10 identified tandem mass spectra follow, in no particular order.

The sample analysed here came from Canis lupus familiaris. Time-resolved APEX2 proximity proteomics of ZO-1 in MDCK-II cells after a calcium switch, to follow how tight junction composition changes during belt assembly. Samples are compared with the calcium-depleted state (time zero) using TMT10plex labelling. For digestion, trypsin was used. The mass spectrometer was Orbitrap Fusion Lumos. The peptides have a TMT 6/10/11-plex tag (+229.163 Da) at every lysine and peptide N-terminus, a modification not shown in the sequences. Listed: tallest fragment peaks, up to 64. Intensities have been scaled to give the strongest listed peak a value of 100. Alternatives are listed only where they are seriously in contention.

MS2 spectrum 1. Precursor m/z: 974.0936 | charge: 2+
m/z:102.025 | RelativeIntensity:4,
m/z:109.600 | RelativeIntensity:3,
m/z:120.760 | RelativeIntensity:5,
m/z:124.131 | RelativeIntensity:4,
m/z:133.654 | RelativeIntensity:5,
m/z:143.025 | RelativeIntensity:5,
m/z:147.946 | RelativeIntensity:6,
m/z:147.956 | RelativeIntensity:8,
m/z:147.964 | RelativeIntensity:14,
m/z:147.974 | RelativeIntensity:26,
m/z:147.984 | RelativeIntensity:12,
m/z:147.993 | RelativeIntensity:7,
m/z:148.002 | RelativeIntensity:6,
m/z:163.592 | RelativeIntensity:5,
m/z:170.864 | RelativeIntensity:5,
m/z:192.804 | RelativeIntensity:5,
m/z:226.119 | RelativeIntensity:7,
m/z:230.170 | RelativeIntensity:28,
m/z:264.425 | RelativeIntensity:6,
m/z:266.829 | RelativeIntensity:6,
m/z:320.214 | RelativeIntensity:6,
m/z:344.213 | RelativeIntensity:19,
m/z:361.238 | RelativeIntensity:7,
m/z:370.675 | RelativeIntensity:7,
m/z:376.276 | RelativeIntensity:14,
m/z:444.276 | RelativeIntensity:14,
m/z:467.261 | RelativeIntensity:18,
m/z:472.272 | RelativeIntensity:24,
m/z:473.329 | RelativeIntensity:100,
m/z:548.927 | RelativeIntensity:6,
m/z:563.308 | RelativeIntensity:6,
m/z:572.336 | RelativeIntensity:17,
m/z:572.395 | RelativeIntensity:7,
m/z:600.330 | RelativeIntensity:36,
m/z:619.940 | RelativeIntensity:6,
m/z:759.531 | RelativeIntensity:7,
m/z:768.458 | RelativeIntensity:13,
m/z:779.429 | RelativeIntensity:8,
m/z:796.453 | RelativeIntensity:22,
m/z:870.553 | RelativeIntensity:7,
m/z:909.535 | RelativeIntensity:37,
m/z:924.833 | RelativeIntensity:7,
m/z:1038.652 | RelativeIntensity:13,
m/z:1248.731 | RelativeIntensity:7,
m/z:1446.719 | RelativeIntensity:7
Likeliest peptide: NQQPVLPAGLQVPK
Confidence in the match: 0.99
Mass error: +0.4 ppm | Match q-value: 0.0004 | Protein: Exosome complex component 10 (EXOSC10, A0A8C0RZV1) | Order not fixed by the main ion series: P4-V5, P7-A8, G9-Q11
Identified fragments: int(QP) at 226.119 | intact tag at 230.170 | b1 at 344.213 | y1 at 376.276 | a2 at 444.276 | int(PAGLQ) at 467.261 | b2 at 472.272 | y2 at 473.329 | a3 at 572.336 | y3 at 572.395 | b3 at 600.330 | a5 at 768.458 | b5-NH3 at 779.429 | b5 at 796.453 | y6 at 870.553 | b6 at 909.535 | y8 at 1038.652

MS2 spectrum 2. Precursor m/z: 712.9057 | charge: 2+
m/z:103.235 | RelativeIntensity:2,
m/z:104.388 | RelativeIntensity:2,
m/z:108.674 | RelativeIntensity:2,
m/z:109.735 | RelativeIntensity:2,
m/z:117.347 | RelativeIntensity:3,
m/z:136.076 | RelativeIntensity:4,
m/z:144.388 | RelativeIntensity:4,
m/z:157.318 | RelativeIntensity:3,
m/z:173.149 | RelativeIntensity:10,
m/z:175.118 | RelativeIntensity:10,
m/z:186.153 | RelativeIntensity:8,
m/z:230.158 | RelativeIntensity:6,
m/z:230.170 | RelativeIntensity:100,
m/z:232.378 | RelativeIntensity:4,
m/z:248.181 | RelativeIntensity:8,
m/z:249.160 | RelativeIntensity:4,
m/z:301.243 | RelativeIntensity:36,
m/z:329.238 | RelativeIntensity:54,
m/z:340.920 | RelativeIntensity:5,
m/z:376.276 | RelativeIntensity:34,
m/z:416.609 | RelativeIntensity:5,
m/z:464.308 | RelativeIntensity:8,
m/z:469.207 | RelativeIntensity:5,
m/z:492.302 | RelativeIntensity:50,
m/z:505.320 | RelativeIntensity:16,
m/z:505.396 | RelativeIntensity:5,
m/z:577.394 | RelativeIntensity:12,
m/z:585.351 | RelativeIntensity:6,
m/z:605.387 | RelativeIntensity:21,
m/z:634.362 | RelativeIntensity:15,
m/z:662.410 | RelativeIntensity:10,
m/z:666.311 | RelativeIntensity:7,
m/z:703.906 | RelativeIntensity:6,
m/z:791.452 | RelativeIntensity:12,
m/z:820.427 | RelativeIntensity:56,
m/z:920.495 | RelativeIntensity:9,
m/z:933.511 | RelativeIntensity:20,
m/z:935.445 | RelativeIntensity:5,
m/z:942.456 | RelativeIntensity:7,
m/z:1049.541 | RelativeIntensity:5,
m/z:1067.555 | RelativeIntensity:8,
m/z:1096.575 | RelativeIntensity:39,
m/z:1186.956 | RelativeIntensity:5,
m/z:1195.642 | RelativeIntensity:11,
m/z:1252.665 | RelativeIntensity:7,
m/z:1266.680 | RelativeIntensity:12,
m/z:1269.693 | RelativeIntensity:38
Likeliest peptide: VYIGEEEK
Confidence in the match: 0.99
Mass error: +0.3 ppm | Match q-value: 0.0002 | Order not fixed by the main ion series: none
Identified fragments: Imm-Y at 136.076 | intact tag at 230.170 | a1 at 301.243 | b1 at 329.238 | y1 at 376.276 | a2 at 464.308 | b2 at 492.302 | y2 at 505.320 | a3 at 577.394 | b3 at 605.387 | y3 at 634.362 | b4 at 662.410 | precursor-H2O^2 at 703.906 | b5 at 791.452 | y5 at 820.427 | b6 at 920.495 | y6 at 933.511 | b7 at 1049.541 | y7 at 1096.575

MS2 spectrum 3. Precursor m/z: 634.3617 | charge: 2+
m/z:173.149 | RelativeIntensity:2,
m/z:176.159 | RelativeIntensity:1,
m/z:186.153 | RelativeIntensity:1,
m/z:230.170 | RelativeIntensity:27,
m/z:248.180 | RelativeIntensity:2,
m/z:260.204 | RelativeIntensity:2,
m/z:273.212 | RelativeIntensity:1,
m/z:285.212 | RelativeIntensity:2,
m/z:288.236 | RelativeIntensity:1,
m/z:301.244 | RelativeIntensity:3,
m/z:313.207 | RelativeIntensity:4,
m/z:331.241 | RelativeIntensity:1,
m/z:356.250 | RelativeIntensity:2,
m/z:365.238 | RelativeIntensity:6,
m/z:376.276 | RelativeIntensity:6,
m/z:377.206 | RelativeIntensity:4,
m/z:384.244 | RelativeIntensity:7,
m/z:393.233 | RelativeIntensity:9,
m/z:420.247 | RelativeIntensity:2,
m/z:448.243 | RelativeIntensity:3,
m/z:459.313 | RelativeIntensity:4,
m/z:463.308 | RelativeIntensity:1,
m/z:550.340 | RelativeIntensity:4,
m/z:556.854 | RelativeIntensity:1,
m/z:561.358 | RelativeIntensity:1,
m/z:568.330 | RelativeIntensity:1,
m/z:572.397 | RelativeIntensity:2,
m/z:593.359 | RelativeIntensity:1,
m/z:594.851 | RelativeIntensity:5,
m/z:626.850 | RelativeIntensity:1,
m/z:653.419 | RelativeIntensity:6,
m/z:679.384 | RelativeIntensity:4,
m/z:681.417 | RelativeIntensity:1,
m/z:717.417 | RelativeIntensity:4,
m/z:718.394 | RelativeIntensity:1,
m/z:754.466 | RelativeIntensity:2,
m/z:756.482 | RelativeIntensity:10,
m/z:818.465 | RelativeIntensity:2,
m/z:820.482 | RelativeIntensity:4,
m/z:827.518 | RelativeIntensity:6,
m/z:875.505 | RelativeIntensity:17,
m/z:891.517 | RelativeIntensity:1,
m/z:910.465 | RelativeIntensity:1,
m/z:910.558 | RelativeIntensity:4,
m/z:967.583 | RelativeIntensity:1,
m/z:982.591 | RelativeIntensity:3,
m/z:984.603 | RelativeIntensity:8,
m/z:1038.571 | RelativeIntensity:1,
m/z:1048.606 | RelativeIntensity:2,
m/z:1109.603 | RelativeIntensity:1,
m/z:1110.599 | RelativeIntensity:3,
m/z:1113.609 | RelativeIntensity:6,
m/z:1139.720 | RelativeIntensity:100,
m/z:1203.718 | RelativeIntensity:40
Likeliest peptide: M[Oxidation]APSIM[Oxidation]K
Confidence in the match: 0.90
Mass error: +0.5 ppm | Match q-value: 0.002 | Order not fixed by the main ion series: P3-M6
Identified fragments: intact tag at 230.170 | y1 at 376.276 | b1 at 377.206 | b2-CH4SO at 384.244 | a2 at 420.247 | b2 at 448.243 | y2-CH4SO at 459.313 | b4-CH4SO at 568.330 | y3-CH4SO at 572.397 | b5-CH4SO at 681.417 | y5-CH4SO at 756.482 | y5 at 820.482 | y6-CH4SO at 827.518 | y6 at 891.517

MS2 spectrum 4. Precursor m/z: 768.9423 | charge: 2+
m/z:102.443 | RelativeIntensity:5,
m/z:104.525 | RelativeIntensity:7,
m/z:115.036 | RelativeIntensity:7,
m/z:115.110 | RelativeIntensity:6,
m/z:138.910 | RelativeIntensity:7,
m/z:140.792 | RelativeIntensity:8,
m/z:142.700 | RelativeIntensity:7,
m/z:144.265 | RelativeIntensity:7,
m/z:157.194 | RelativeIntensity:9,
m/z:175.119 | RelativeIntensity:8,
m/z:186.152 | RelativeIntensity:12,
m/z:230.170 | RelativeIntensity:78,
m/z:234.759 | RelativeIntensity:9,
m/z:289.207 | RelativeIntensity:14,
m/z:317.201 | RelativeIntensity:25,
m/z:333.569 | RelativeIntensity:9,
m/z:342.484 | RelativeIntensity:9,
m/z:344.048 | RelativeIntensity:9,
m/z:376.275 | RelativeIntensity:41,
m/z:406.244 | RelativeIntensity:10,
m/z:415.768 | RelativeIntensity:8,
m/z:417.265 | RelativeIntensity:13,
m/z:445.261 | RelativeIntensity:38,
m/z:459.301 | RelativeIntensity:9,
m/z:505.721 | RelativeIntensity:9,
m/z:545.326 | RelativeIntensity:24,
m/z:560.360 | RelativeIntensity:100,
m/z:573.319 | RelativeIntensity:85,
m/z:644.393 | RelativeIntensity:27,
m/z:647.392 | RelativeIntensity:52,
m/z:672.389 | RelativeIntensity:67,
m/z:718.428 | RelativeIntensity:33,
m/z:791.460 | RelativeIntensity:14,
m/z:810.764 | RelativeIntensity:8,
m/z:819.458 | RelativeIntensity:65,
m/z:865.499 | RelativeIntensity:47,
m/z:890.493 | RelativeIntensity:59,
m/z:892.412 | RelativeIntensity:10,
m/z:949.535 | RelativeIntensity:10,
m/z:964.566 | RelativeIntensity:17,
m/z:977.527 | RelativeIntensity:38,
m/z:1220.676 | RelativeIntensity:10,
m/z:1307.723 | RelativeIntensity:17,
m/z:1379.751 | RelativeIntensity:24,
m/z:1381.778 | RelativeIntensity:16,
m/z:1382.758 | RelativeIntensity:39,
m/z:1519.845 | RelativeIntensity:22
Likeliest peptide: SQQVFASPSK
Confidence in the match: 0.99
Mass error: -0.8 ppm | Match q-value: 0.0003 | Order not fixed by the main ion series: P8-S9
Identified fragments: intact tag at 230.170 | a1 at 289.207 | b1 at 317.201 | y1 at 376.275 | a2 at 417.265 | b2 at 445.261 | a3 at 545.326 | y3 at 560.360 | b3 at 573.319 | a4 at 644.393 | y4 at 647.392 | b4 at 672.389 | y5 at 718.428 | a5 at 791.460 | b5 at 819.458 | y6 at 865.499 | b6 at 890.493 | a7 at 949.535 | y7 at 964.566 | b7 at 977.527 | y9 at 1220.676

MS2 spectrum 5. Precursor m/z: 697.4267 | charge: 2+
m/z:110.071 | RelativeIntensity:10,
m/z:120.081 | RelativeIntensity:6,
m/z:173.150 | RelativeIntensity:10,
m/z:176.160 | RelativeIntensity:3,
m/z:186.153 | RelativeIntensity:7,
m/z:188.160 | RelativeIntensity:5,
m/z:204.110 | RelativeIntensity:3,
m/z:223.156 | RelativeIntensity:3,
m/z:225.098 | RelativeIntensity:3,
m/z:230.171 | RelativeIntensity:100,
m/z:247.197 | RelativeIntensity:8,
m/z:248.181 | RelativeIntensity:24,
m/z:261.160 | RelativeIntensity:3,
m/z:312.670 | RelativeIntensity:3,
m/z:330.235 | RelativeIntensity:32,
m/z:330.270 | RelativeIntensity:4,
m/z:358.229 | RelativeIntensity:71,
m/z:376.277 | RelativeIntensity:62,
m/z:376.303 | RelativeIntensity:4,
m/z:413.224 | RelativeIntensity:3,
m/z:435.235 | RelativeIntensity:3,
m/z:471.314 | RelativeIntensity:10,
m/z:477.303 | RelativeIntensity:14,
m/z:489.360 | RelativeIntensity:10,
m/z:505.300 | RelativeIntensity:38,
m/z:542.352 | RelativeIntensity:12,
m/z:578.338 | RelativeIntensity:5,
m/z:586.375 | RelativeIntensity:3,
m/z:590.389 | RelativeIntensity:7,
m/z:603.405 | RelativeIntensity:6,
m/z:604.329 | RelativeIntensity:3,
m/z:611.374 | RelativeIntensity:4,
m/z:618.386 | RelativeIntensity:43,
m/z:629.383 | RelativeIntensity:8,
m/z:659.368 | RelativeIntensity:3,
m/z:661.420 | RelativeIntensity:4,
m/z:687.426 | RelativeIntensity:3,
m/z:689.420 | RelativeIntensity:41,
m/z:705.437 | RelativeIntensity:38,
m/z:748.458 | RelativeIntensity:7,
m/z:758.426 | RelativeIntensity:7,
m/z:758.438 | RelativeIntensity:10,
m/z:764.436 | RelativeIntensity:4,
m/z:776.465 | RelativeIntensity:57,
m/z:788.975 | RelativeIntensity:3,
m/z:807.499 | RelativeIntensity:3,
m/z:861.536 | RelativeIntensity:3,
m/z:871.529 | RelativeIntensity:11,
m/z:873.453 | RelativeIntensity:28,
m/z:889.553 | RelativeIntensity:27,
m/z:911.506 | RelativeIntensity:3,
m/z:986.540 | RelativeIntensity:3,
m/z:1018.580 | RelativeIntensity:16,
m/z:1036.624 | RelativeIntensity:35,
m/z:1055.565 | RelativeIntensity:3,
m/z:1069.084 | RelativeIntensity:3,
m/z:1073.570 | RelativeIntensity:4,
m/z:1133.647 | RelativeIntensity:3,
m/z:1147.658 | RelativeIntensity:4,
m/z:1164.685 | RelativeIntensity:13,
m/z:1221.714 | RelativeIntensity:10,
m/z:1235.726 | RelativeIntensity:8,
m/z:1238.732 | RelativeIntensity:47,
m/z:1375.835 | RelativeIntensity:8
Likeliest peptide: QFLASIEK
Confidence in the match: 0.99
Mass error: +0.4 ppm | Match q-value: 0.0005 | Protein: Nesprin-2 (SYNE2, A0A8C0PFU1) | Order not fixed by the main ion series: S5-E7
Identified fragments: Imm-F at 120.081 | intact tag at 230.171 | int(FL) at 261.160 | a1 at 330.235 | b1 at 358.229 | y1 at 376.277 | a2 at 477.303 | b2 at 505.300 | a3 at 590.389 | b3 at 618.386 | y4-H2O at 687.426 | b4 at 689.420 | y4 at 705.437 | b5-H2O at 758.438 | b6-H2O at 871.529 | y6 at 889.553 | b7 at 1018.580 | y7 at 1036.624

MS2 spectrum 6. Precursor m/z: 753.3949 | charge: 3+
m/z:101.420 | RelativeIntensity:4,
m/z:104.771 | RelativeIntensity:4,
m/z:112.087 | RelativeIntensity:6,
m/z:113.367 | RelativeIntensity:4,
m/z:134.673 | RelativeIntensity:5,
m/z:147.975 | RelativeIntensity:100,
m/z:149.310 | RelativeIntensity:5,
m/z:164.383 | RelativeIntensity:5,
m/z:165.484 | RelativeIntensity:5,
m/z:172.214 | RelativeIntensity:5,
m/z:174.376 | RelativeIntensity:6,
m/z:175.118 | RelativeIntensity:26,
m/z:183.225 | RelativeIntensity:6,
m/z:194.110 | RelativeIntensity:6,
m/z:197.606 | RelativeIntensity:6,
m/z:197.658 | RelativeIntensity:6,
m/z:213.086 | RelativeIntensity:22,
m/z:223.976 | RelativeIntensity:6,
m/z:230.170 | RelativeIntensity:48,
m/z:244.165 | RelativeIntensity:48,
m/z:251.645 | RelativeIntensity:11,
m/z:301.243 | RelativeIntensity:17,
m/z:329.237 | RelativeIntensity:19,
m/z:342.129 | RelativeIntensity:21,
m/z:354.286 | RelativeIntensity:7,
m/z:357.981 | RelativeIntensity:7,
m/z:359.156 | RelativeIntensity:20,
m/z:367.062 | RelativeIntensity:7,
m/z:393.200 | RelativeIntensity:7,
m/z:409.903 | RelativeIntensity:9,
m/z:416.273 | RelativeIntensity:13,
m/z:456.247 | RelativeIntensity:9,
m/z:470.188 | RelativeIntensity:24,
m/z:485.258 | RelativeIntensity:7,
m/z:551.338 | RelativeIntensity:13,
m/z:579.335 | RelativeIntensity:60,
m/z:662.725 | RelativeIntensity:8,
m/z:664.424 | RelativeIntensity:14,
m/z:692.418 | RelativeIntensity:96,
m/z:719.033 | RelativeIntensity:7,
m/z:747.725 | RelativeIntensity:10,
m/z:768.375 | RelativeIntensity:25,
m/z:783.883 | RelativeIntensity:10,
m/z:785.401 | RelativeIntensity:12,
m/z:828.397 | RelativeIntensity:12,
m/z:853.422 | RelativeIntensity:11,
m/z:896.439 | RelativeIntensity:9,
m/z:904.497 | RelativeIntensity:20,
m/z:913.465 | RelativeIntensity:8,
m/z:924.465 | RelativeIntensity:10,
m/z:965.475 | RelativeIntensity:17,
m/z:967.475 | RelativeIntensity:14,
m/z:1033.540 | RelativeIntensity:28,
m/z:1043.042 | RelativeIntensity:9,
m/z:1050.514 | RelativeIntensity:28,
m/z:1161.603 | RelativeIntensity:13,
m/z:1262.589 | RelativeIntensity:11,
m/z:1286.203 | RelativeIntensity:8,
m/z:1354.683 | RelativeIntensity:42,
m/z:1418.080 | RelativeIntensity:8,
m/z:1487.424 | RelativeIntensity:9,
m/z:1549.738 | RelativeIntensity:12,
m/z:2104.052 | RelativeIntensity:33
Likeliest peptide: VSYIPDEQIAQGPENGRR
Confidence in the match: 0.99
Mass error: -1.1 ppm | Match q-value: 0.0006 | Protein: Insulin-like growth factor 2 mRNA-binding protein 1 (IGF2BP1, A0A8C0Q723) | Order not fixed by the main ion series: P5-D6, I9-A10, G12-E14, N15-R17
Identified fragments: Imm-R-NH3 at 112.087 | y1 at 175.118 | int(PD) at 213.086 | intact tag at 230.170 | y4^2 at 251.645 | a1 at 301.243 | b1 at 329.237 | int(PDE) at 342.129 | y7^2 at 393.200 | b2 at 416.273 | int(PDEQ) at 470.188 | y4-NH3 at 485.258 | a3 at 551.338 | b3 at 579.335 | a4 at 664.424 | b4 at 692.418 | precursor-NH3^3 at 747.725 | y7-NH3 at 768.375 | y14^2 at 783.883 | y7 at 785.401 | y8-NH3 at 896.439 | b6 at 904.497 | y8 at 913.465 | y17^2 at 965.475 | y9-NH3 at 967.475 | b7 at 1033.540 | b8 at 1161.603 | y12 at 1354.683 | y14-NH3 at 1549.738

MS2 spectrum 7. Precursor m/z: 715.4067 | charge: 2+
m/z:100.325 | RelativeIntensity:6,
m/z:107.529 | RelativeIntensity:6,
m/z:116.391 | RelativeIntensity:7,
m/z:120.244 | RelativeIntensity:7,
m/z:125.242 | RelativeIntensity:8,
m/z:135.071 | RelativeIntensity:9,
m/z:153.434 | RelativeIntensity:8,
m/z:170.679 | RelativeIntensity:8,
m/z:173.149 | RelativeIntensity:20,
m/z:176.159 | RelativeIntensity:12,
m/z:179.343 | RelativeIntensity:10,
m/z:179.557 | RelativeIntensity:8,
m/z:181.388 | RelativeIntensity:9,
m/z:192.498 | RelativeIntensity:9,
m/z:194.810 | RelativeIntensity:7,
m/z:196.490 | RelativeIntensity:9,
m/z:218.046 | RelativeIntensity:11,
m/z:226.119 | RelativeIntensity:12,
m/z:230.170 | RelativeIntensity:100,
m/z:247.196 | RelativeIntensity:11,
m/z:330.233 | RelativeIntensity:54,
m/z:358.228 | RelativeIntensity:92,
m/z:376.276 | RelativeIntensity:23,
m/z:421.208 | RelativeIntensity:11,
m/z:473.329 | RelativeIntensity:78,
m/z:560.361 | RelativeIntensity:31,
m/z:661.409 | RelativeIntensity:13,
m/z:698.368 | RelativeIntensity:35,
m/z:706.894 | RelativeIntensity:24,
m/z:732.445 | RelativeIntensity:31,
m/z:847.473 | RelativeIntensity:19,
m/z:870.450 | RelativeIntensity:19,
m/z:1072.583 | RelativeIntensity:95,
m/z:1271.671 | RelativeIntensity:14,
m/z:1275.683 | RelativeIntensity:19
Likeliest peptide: QPQDATSPK
Confidence in the match: 0.99
Mass error: +0.7 ppm | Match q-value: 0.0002 | Order not fixed by the main ion series: P2-Q3
Identified fragments: int(PQ) at 226.119 | intact tag at 230.170 | a1 at 330.233 | b1 at 358.228 | y1 at 376.276 | y2 at 473.329 | y3 at 560.361 | y4 at 661.409 | b4 at 698.368 | precursor-NH3^2 at 706.894 | y5 at 732.445 | y6 at 847.473 | b6 at 870.450 | y8 at 1072.583

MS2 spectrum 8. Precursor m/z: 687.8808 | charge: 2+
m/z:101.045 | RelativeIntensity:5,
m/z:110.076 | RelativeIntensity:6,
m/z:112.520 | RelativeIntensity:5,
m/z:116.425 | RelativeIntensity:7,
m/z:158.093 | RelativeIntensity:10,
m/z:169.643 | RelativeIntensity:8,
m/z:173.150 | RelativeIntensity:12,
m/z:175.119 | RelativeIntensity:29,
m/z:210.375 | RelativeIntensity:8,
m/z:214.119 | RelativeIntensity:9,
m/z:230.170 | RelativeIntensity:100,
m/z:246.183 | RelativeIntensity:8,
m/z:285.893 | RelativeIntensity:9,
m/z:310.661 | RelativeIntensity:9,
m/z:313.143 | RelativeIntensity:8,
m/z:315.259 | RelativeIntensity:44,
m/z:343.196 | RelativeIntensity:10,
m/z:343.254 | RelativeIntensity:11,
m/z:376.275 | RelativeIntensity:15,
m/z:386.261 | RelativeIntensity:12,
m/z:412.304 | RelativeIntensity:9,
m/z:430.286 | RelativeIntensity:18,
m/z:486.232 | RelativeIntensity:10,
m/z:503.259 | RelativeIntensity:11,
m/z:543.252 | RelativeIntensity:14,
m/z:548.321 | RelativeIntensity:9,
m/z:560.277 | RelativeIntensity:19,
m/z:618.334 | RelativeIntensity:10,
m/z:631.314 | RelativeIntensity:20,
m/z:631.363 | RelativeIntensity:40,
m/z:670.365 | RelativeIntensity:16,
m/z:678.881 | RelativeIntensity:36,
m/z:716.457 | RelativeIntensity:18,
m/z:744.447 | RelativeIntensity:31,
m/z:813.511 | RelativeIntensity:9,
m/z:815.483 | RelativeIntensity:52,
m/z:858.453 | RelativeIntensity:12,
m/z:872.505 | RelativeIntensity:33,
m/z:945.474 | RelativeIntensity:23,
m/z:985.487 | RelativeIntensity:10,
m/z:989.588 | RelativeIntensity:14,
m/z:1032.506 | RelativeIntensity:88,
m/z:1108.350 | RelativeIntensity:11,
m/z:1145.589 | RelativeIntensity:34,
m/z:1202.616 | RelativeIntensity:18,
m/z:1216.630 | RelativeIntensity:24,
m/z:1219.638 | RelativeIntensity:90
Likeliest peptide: LSSNLAGPGSSR
Confidence in the match: 0.99
Mass error: +0.3 ppm | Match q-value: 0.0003 | Protein: Proline rich coiled-coil 2A (PRRC2A, A0A8C0MFG3) | Order not fixed by the main ion series: P8-S11
Identified fragments: y1-NH3 at 158.093 | y1 at 175.119 | intact tag at 230.170 | a1 at 315.259 | b1 at 343.254 | b2 at 430.286 | y5-NH3 at 486.232 | y5 at 503.259 | y6-NH3 at 543.252 | y6 at 560.277 | y7 at 631.314 | b4 at 631.363 | precursor-H2O^2 at 678.881 | b5 at 744.447 | b6 at 815.483 | y9 at 858.453 | b7 at 872.505 | y10 at 945.474 | y11 at 1032.506

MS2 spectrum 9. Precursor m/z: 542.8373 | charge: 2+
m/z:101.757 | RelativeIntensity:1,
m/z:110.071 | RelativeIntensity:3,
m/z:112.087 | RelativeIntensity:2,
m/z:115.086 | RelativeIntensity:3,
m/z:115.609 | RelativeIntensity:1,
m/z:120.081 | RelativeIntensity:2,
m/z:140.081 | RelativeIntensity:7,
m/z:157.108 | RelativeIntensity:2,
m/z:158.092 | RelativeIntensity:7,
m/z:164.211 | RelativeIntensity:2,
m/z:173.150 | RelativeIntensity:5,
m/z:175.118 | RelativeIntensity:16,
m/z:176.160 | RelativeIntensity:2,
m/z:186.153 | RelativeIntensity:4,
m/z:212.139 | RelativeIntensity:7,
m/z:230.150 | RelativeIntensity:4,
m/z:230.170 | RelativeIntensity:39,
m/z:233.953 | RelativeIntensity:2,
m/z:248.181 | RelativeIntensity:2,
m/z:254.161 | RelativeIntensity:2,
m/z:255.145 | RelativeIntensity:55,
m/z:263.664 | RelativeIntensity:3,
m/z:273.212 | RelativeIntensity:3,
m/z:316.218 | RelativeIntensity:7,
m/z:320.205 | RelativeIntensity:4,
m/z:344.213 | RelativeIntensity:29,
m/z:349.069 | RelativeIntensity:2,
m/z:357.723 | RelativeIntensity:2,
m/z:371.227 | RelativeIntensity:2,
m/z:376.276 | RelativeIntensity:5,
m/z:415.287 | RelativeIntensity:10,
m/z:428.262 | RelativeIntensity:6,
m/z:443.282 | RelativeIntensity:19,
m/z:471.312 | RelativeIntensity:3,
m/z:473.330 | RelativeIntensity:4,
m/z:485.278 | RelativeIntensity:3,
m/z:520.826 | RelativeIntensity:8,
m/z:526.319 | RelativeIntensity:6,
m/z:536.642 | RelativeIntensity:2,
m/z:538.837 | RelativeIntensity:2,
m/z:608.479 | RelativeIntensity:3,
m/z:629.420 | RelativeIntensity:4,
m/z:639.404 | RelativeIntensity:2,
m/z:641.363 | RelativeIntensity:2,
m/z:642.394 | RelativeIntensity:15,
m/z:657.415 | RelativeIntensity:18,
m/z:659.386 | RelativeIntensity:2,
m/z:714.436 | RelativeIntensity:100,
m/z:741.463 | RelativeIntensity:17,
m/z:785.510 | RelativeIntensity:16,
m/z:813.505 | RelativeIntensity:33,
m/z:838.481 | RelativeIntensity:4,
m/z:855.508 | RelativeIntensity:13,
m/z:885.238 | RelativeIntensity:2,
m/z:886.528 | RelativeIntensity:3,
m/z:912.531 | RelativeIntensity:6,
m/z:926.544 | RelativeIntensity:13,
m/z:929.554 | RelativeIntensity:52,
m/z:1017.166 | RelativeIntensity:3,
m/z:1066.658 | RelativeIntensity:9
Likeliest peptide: NVTLGVPR
Confidence in the match: 0.99
Mass error: -0.3 ppm | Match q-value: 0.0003 | Protein: DNA-directed RNA polymerase subunit (POLR2A, A0A8C0NBD0) | Order not fixed by the main ion series: T3-L4
Identified fragments: Imm-R-NH3 at 112.087 | y1-H2O at 157.108 | y1-NH3 at 158.092 | y1 at 175.118 | intact tag at 230.170 | y2-H2O at 254.161 | y2-NH3 at 255.145 | a1 at 316.218 | b1 at 344.213 | int(VTLG) at 371.227 | a2 at 415.287 | y4 at 428.262 | b2 at 443.282 | b3-H2O at 526.319 | a4 at 629.420 | b4-H2O at 639.404 | y6 at 642.394 | b4 at 657.415 | b5 at 714.436 | y7 at 741.463 | a6 at 785.510 | b6 at 813.505

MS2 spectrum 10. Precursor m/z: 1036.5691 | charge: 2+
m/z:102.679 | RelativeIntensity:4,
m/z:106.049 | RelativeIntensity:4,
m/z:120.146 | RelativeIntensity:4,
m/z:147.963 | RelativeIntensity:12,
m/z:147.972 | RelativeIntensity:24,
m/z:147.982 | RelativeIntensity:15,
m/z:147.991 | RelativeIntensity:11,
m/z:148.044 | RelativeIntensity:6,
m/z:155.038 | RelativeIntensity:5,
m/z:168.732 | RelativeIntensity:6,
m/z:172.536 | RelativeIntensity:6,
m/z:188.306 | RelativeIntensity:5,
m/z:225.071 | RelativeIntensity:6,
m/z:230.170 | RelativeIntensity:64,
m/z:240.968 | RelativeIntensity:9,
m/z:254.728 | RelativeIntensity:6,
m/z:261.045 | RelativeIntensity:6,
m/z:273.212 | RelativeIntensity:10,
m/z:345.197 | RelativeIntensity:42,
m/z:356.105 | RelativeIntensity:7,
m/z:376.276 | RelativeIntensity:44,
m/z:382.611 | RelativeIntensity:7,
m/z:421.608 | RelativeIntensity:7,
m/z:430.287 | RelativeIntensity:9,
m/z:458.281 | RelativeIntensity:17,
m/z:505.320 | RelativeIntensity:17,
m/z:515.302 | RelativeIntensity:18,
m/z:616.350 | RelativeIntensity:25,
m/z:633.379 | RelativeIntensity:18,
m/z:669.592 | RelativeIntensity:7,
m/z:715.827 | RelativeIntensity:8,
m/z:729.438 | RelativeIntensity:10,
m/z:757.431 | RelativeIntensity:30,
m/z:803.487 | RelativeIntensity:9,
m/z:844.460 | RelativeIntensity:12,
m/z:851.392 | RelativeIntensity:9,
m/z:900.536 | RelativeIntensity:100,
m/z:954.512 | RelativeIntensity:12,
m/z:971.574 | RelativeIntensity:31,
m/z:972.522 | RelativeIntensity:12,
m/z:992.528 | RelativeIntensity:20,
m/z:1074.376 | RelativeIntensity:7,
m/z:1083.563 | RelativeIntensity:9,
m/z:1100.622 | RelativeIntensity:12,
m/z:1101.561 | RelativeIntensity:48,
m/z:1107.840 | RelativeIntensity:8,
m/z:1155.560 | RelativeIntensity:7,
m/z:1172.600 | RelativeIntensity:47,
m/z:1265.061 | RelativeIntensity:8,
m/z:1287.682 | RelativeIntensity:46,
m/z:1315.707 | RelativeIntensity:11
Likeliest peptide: DLGELSQEAPGLQEK
Confidence in the match: 0.99
Mass error: +1.6 ppm | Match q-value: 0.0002 | Protein: Pleckstrin homology domain containing O2 (PLEKHO2, A0A8C0NVX4) | Order not fixed by the main ion series: E4-L5, G11-L12
Identified fragments: intact tag at 230.170 | b1 at 345.197 | y1 at 376.276 | a2 at 430.287 | b2 at 458.281 | y2 at 505.320 | b3 at 515.302 | y3-NH3 at 616.350 | y3 at 633.379 | y4-NH3 at 729.438 | b5 at 757.431 | y5 at 803.487 | b6 at 844.460 | y6 at 900.536 | b7-H2O at 954.512 | y7 at 971.574 | b7 at 972.522 | b8-H2O at 1083.563 | y8 at 1100.622 | b8 at 1101.561 | b9 at 1172.600 | y10 at 1315.707